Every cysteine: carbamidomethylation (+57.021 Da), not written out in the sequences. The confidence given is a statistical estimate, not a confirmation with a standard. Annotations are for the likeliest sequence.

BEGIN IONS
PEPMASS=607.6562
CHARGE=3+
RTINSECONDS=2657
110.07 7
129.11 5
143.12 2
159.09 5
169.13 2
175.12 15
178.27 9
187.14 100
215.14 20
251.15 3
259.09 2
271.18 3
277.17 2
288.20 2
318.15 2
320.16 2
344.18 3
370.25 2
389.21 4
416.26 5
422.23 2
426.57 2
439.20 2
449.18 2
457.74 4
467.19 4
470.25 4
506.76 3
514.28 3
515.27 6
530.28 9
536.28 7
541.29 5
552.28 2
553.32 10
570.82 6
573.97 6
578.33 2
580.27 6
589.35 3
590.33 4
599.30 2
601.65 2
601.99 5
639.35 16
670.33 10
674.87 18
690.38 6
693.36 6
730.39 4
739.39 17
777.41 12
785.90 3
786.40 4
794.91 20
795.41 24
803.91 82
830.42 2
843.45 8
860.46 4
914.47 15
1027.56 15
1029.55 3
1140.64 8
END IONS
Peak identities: H immonium (110.07), y1 (175.12), a2 (187.14), b2 (215.14), internal HL (251.15), internal EE (259.09), y2-NH3 (271.18), y4²⁺ (277.17), y2 (288.20), b3 (344.18), y6²⁺ (389.21), y3 (416.26), y7²⁺ (457.74), internal EEAH (467.19), y8²⁺ (514.28), y13³⁺ (536.28), y4 (553.32), y9²⁺ (570.82), y14³⁺ (573.97), parent-H2O³⁺ (601.65), parent-NH3³⁺ (601.99), y10²⁺ (639.35), y11²⁺ (674.87), y5 (690.38), y12-H2O²⁺ (730.39), y12²⁺ (739.39), y6 (777.41), y13-H2O²⁺ (794.91), y13-NH3²⁺ (795.41), y13²⁺ (803.91), y14²⁺ (860.46), y7 (914.47), y8 (1027.56), y9 (1140.64)
Suggested sequence: TIEEAHLLHSHHQLR
P(correct): 99%
Not ruled out: none found
PTMs: none
Calculated monoisotopic mass: 1819.9442 Da
Mass error: +1.4 ppm
Intensity explained: 79%
Bond coverage: 14 of 14
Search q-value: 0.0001
Protein match: Acyl-homoserine-lactone synthase (traIa, Q2K2R5)
Position in protein: 11-25
Precursor neutral mass: 1819.947 Da

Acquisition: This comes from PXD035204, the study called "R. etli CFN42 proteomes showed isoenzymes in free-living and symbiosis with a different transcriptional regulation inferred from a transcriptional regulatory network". In terms of species, the sample is from Rhizobium etli CFN 42. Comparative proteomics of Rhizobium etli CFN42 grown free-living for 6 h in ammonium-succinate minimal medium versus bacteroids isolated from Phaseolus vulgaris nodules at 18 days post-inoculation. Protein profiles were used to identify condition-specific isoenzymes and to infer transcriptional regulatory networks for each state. Experimental condition: strain: CFN42; material: free-living cells; setting: free-living culture; time: 6 h growth; medium: minimal medium with ammonium chloride and succinate. The proteins were cleaved with trypsin. MS instrument: LTQ | fragmentation: HCD.